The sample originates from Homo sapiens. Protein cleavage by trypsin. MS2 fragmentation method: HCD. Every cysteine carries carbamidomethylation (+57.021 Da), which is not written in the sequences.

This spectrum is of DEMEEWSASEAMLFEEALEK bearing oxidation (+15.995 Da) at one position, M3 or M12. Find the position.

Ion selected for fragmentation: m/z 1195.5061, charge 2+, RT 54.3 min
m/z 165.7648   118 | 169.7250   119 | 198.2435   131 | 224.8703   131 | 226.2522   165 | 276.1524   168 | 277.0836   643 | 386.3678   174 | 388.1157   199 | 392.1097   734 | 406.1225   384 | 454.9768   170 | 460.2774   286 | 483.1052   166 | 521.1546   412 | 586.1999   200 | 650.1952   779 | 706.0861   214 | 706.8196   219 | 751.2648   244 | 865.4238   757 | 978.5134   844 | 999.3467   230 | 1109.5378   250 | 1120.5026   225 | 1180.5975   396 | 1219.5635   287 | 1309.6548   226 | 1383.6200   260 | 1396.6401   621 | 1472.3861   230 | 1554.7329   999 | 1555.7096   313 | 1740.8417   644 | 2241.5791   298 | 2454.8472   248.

The peptide is DEM[+15.9949]EEWSASEAMLFEEALEK, with the modification on M3. The fragment evidence, b3 at 392.1097, b5 at 650.1952 and y14 at 1554.7329, agrees with M3 but not with M12.

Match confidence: 99%
Peaks accounted for: 1554.7329 = y14; 978.5134 = y8; 650.1952 = b5; 865.4238 = y7; 392.1097 = b3; 1740.8417 = y15; 277.0836 = internal EM[+15.9949]; 1396.6401 = y12; 521.1546 = b4; 1180.5975 = y10; 460.2774 = y4; 1109.5378 = y9; 1309.6548 = y11; 586.1999 = b5-CH4SO; 276.1524 = y2